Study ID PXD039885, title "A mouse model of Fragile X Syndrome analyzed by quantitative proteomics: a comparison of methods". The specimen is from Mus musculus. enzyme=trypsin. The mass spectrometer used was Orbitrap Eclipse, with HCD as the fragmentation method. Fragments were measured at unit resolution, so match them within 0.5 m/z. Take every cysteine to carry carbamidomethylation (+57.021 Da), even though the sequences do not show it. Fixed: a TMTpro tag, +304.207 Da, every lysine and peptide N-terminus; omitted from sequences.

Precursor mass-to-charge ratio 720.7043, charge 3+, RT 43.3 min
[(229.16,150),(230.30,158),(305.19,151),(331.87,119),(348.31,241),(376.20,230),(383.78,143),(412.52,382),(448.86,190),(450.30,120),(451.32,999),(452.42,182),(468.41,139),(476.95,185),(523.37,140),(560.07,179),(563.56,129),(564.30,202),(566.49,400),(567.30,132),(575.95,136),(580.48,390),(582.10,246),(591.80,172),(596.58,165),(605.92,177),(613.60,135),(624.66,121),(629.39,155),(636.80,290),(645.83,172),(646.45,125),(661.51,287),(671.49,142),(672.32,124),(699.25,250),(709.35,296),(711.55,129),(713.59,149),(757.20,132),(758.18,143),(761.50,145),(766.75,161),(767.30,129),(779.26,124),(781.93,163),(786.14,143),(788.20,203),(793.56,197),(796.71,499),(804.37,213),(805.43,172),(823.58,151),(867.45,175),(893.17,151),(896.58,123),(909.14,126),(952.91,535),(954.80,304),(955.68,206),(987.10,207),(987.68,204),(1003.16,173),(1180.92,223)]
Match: AM(ox)ENGEIDLASEEK (firm)
PTMs: oxidation on M2 | Monoisotopic mass: 2159.0913 Da | Mass error: -0.1 ppm | Matched intensity: 31% | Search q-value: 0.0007 | Protein match: Oxysterol-binding protein-related protein 1 (Osbpl1a, Q91XL9) | Residues: 880-893 | Neutral mass: 2159.091 Da | Residues whose order the peaks leave open: E3-G5, E6-L9
Matched peaks:
m/z 451.32: y(1) +K
m/z 580.48: y(2) +E
m/z 709.35: y(3) +E
m/z 796.71: y(4) +S
m/z 867.45: y(5) +A
m/z 893.17: y(13)++
m/z 376.20: b(1) +A
m/z 523.37: b(2) +M(ox)
m/z 823.58: b(5) +ENG
m/z 412.52: b(5)++
m/z 582.10: b(8)-H2O++
m/z 348.31: a(1)
m/z 452.42: y(1) 13C